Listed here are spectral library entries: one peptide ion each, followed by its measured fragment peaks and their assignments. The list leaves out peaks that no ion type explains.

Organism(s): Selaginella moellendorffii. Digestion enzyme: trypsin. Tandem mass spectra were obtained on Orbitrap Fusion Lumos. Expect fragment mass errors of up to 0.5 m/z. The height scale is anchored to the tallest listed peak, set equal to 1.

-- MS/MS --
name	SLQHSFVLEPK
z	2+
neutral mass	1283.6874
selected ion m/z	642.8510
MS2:
	244.2 0.094 y2
	478.9 0.098 y8++
	543.1 0.230 y9++
	633.7 1.000 precursor-H2O++
	732.6 0.140 y6
	819.6 0.310 y7
	820.6 0.145 y7 iso1
	912.7 0.173 b8
	913.8 0.098 b8 iso1
	956.7 0.391 y8
	957.7 0.184 y8 iso1
	1041.8 0.560 b9
	1042.8 0.329 b9 iso1
Posterior probability: 0.98

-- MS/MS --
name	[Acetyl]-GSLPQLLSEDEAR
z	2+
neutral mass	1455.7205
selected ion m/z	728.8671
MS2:
	490.4 0.132 y4
	579.6 1.000 y10++
	619.5 0.194 y5
	638.6 0.336 b6
	706.5 0.986 y6
	707.6 0.259 y6 iso1
	719.8 0.464 precursor-H2O++
	751.6 0.640 b7
	752.6 0.186 b7 iso1
	819.6 0.231 y7
	838.7 0.129 b8
	932.8 0.116 y8
	1157.8 0.556 y10
	1158.8 0.203 y10 iso1
Posterior probability: 0.99

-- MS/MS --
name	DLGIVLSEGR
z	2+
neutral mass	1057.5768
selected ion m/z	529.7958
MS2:
	201.2 0.053 a2
	229.2 0.041 b2
	286.2 0.125 b3
	361.3 0.077 y3
	371.3 0.193 a4
	399.3 0.385 b4
	400.3 0.074 b4 iso1
	448.4 0.284 y4
	449.4 0.079 y4 iso1
	498.4 0.301 b5
	499.5 0.081 b5 iso1
	520.8 0.165 precursor-H2O++
	561.4 0.413 y5
	562.4 0.107 y5 iso1
	611.5 0.260 b6
	612.6 0.079 b6 iso1
	660.5 1.000 y6
	661.5 0.343 y6 iso1
	698.6 0.090 b7
	699.6 0.032 b7 iso1
	773.6 0.054 y7
	827.6 0.047 b8
	830.7 0.279 y8
	831.6 0.118 y8 iso1
Posterior probability: 0.99